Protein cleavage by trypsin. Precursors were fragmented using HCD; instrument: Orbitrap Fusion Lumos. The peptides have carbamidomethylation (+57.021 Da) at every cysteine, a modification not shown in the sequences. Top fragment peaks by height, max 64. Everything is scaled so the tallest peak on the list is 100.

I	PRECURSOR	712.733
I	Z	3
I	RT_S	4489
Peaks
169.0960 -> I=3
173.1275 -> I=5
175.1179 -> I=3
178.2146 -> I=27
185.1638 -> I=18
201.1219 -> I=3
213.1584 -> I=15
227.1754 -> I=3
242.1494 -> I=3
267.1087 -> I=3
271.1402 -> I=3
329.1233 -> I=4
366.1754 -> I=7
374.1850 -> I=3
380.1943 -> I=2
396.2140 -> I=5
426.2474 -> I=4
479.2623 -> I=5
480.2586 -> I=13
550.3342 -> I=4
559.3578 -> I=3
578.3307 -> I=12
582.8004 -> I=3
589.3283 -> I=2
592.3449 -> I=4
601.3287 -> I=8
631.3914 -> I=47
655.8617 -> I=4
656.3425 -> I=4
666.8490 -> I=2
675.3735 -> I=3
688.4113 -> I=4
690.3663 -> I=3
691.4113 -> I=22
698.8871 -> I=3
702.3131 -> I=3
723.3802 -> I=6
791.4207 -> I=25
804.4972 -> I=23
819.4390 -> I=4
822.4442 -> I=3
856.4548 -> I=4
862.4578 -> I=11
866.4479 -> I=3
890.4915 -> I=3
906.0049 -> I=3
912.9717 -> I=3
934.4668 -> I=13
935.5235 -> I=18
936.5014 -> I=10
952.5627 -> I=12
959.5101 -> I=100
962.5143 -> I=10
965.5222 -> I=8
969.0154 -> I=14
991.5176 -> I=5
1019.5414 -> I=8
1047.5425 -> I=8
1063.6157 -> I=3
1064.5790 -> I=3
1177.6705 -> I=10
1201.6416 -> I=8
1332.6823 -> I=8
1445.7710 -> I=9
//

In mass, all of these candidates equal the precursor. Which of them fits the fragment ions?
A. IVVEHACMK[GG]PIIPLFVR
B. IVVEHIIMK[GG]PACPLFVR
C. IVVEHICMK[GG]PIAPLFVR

It is B, IVVEHIIMK[GG]PACPLFVR.

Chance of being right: 99%
Fragment matches: y8 959.51, y5 631.39, y6 791.42, b7 804.50, b6 691.41, b8 935.52, a2 185.16, b2 213.16, y8++ 480.26, b5 578.33, y7 862.46, y15++ 962.51, b9 1177.67, y11 1445.77, y9++ 601.33, y9 1201.64, y10 1332.68, int(VEH) 366.18, y11++ 723.38, int(VEHI) 479.26, y6++ 396.21, a5 550.33, int(PA) 169.10, y1 175.12, int(MK[GG]) 374.19, int(EH) 267.11, int(II) 227.18, y14++ 912.97, y10++ 666.85, int(EHI) 380.19